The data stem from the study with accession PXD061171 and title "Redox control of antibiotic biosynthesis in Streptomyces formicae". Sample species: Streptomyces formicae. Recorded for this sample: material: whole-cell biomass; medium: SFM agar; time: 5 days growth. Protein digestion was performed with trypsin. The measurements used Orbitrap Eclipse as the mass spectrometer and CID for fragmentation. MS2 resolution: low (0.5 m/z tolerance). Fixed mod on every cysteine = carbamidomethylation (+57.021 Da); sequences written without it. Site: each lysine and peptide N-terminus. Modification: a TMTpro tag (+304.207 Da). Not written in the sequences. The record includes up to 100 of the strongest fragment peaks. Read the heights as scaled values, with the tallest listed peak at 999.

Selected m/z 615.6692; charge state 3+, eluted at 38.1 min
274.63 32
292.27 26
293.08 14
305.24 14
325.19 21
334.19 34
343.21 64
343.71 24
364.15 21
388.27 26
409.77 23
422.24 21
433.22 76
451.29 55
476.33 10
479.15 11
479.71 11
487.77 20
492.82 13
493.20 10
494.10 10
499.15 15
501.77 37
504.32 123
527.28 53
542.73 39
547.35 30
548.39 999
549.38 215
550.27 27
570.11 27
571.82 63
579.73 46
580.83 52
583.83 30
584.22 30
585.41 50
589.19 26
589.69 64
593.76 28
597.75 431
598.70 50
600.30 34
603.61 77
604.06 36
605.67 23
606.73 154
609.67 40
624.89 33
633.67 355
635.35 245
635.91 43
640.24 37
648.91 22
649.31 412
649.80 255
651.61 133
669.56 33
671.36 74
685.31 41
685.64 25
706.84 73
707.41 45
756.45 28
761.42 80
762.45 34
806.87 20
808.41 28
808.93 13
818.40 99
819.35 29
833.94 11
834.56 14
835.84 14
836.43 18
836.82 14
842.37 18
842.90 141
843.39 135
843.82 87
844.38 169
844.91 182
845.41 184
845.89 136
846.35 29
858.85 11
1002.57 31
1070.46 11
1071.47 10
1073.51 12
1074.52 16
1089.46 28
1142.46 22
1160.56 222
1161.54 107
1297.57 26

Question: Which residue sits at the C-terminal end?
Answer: That is lysine (K).

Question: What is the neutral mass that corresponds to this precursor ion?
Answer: Taking the proton mass 1.00728 off the m/z and then multiplying by 3 gives 1843.986 Da.

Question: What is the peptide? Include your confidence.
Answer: QAPCGPSSAHPK
Match probability: 99%
Close rivals: n/a

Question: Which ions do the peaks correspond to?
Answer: 422.24: y5 2+, 433.22: b1, 451.29: y1, 501.77: b7 2+, 504.32: b2, 542.73: y8 2+, 548.39: y2, 549.38: y2 isotope, 580.83: b9 2+, 649.31: b10 2+, 671.36: y10 2+, 706.84: y11 2+, 756.45: y4, 761.42: b4, 762.45: b4 isotope, 818.40: b5, 819.35: b5 isotope, 843.39: y5, 1002.57: b7, 1089.46: b8, 1160.56: b9, 1161.54: b9 isotope, 1297.57: b10